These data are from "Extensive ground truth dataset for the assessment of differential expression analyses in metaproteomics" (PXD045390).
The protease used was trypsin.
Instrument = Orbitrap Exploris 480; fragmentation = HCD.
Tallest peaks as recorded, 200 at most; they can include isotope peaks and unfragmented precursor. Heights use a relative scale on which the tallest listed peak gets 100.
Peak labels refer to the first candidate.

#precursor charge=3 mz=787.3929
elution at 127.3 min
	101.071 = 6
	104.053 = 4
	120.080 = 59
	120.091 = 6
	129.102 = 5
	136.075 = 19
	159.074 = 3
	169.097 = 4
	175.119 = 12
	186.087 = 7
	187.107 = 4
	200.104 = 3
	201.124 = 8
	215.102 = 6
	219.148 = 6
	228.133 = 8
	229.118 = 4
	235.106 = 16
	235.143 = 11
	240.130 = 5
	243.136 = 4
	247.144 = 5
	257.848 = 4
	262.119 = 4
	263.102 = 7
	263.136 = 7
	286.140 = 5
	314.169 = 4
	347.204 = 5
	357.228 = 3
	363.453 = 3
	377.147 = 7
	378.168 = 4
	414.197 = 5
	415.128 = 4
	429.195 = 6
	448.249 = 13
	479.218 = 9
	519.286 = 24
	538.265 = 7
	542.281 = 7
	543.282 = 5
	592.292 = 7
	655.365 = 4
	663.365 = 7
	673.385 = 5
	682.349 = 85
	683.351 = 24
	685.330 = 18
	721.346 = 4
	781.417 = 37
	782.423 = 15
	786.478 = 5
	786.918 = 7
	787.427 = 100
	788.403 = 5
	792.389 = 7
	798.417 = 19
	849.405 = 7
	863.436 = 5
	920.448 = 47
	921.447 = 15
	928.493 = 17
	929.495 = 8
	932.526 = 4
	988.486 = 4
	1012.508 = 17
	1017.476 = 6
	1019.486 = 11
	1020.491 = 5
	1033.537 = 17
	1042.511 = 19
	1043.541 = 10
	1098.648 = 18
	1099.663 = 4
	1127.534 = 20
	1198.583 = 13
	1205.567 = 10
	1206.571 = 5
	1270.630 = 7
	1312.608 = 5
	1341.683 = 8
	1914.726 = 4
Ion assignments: 175.119 = y1, 347.204 = y3, 448.249 = y4, 519.286 = y5, 682.349 = y6, 781.417 = y7, 928.493 = y8, 1042.511 = y9, 1270.630 = y11, 1341.683 = y12, 263.136 = b2, 378.168 = b3, 479.218 = b4, 592.292 = b5, 721.346 = b6, 849.405 = b7, 920.448 = b8, 1019.486 = b9, 1205.567 = b11, 235.143 = a2, 200.104 = internal-QA, 201.124 = internal-DL-CO, 219.148 = internal-FV-CO, 228.133 = internal-LN, 229.118 = internal-DL, 235.106 = internal-YA, 247.144 = internal-FV, 262.119 = internal-NF, 286.140 = internal-VAD, 414.197 = internal-ADLN, 101.071 = imm Q, 120.080 = imm F, 136.075 = imm Y, 683.351 = y6 isotope, 782.423 = y7 isotope, 921.447 = b8 isotope, 929.495 = y8 isotope, 1020.491 = b9 isotope, 1206.571 = b11 isotope
Peptide: VYDTLEQAVADLNFVYATTAR - 99%
Modified residues: none | Monoisotopic mass: 2359.1696 Da | Share of listed intensity explained: 58% | Measured neutral mass: 2359.157 Da | Stretches of unproven order: V1-Y2, T19-A20
Likely also present: DFNADDVIFSFER/2 at m/z 787.86, with 263.102 = b2, 377.147 = b3, 538.265 = y4, 685.330 = y5, 798.417 = y6, 1012.508 = y8, 1127.534 = y9, 1312.608 = y11